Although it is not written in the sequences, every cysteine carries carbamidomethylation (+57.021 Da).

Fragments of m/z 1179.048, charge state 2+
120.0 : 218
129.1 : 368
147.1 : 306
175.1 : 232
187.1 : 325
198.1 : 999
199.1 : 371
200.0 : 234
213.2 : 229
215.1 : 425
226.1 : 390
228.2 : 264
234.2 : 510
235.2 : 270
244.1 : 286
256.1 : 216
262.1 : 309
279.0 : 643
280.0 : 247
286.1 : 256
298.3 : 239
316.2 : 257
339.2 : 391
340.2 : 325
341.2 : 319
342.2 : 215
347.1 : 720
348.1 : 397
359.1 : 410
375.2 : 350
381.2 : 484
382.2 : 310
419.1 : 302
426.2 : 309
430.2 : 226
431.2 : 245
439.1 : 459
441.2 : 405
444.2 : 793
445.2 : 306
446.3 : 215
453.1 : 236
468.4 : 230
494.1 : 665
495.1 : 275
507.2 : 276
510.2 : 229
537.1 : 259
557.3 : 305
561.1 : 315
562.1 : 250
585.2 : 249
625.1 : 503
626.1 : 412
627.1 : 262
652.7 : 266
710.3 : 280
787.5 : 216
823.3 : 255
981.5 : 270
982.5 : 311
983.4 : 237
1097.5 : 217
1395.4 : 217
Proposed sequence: MM[Oxidation]CADPQLNALDGTLSELFSK
Chance of being right: 70%
Other contenders: M[Oxidation]MCADPQLNALDGTLSELFSK (30%)
Precursor neutral mass: 2356.081 Da
Identified fragments (best match): y4 (494.1), b2 (279.0), y2 (234.2), b5 (625.1), y3 (381.2), b3 (439.1), y1-18 (129.1), y1 (147.1), y6 (710.3), y4 isotope (495.1), y9 (981.5), y7 (823.3), b4 (510.2), imm F (120.0)

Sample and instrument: This sample is of Salmonella phage SPN3US origin. Recorded for this sample: material: cells; medium: M9CA medium with glucose. Protease: trypsin. Instrument = Orbitrap Fusion Lumos. Low-resolution MS/MS; allow 0.5 m/z on fragment masses.